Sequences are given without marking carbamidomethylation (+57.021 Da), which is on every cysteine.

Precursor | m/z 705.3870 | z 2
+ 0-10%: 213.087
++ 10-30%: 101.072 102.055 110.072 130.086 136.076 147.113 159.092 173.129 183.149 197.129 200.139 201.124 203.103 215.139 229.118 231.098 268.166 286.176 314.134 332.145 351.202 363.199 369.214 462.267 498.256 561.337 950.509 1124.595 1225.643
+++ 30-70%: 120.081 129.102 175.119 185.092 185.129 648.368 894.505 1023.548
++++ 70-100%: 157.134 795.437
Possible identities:
* ALTTEVFSVVTSR (99%)
Modifications: none
Formula: C62H104N16O21
Calculated monoisotopic mass: 1408.7562 Da
Precursor mass error: +2.3 ppm
Bond coverage: 10 of 12
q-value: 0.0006
Measured neutral mass: 1408.759 Da
Peak labels: y1 +R (175.12), y3 +TS (363.20), y4 +V (462.27), y5 +V (561.34), y6 +S (648.37), y7 +F (795.44), y8 +V (894.51), y9 +E (1023.55), y10 +T (1124.60), y11 +T (1225.64), b2 +AL (185.13), b3 +T (286.18), b3-H2O (268.17), b4-H2O (369.21), b5-H2O (498.26), a2 (157.13), internal VT-CO (173.13), internal TT-H2O (185.09), internal LT-H2O (197.13), internal VT (201.12), internal TT (203.10), internal TE-H2O (213.09), internal LT (215.14), internal EV (229.12), internal TE (231.10), internal TTE-H2O (314.13), internal TTE (332.15), imm E (102.06), imm F (120.08)

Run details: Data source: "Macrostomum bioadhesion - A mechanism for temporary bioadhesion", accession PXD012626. Species: Macrostomum lignano. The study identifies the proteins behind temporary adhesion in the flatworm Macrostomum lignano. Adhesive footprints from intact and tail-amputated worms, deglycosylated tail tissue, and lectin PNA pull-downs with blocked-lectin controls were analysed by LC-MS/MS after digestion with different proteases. Recorded for this sample: strain: DV1. Digest: trypsin. The fragmentation method was HCD, and the measurements were made on Q Exactive.